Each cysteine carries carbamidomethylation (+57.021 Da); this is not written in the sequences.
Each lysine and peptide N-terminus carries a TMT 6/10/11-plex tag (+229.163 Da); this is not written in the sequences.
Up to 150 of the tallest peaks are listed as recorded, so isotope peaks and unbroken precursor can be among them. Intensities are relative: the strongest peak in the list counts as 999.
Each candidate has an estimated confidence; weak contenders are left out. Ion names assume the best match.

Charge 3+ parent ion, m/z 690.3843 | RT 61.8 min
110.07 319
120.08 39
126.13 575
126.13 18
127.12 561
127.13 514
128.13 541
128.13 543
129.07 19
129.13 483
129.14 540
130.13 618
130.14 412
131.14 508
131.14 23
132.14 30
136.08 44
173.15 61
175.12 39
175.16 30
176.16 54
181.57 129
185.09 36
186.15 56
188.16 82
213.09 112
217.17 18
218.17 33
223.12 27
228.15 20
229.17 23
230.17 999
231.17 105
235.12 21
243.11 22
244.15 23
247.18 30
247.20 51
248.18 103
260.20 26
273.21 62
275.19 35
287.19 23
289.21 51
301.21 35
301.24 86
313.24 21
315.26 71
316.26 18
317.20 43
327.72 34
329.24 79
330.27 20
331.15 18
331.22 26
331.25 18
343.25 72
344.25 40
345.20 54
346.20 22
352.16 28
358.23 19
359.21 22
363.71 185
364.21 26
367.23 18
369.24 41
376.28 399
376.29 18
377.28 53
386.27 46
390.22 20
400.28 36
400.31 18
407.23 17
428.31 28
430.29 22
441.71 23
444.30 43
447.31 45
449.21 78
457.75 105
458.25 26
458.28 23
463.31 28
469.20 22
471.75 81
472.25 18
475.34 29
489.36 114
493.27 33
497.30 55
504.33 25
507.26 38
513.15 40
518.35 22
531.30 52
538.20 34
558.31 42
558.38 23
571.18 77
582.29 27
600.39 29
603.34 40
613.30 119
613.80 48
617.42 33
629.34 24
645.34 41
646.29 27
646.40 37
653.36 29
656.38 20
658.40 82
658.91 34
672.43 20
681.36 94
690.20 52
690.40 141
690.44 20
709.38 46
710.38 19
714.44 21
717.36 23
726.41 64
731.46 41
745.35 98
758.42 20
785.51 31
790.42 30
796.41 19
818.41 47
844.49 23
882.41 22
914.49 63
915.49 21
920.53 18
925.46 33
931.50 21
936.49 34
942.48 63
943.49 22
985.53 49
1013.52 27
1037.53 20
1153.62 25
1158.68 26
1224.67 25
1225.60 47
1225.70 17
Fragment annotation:
tag reporter: 126.13
tag reporter: 126.13
tag reporter: 127.12
tag reporter: 127.13
tag reporter: 128.13
tag reporter: 128.13
tag reporter: 129.13
tag reporter: 129.14
tag reporter: 130.13
tag reporter: 130.14
tag reporter: 131.14
tag reporter: 131.14
tag reporter isotope: 132.14
intact tag: 230.17
intact tag isotope: 231.17
b4++: 363.71
b4++ isotope: 364.21
y1: 376.28
y1 isotope: 377.28
b1: 386.27
b5++: 407.23
b6++: 471.75
b6++ isotope: 472.25
y2: 489.36
b2-NH3: 497.30
b7++: 507.26
y3-NH3: 600.39
b9++: 613.30
b9++ isotope: 613.80
y3: 617.42
int(PDLNQL): 681.36
b4-NH3: 709.38
b4-NH3 isotope: 710.38
y4-NH3: 714.44
b4: 726.41
y4: 731.46
b5-NH3: 796.41
a6: 914.49
a6 isotope: 915.49
b6-NH3: 925.46
b6: 942.48
b6 isotope: 943.49
a7: 985.53
b7: 1013.52
b9: 1225.60
What it could be: {"RQPDSEAPDLNQLK": "99%"}
PTMs: only the fixed ones
Calculated mass: 2068.1319 Da
Precursor mass error: -0.4 ppm
Matched intensity: 66%
Bond coverage: 10 of 13
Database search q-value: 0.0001
Protein: RIKEN cDNA 2900026A02 gene (2900026A02Rik, A0A1D5RLN6)
Location: 85-98
Observed mass: 2068.131 Da

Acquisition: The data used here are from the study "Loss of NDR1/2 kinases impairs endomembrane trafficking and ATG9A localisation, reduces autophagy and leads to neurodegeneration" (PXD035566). This one is from Mus musculus. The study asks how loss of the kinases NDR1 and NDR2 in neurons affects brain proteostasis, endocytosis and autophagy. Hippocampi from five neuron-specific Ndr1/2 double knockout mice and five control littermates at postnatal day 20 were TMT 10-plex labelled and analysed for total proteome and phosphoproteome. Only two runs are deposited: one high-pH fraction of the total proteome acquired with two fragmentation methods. The sample: strain: C57BL/6J background; material: hippocampus; time: postnatal day 20; extract: total proteome (phospho-enrichment flow-through), high-pH reversed-phase fraction; tmt mix: 5 control and 5 Ndr1/2 double knockout hippocampi; fraction: high-pH fraction 4. Digestion enzyme: trypsin. Instrument and fragmentation method: Orbitrap Eclipse, HCD.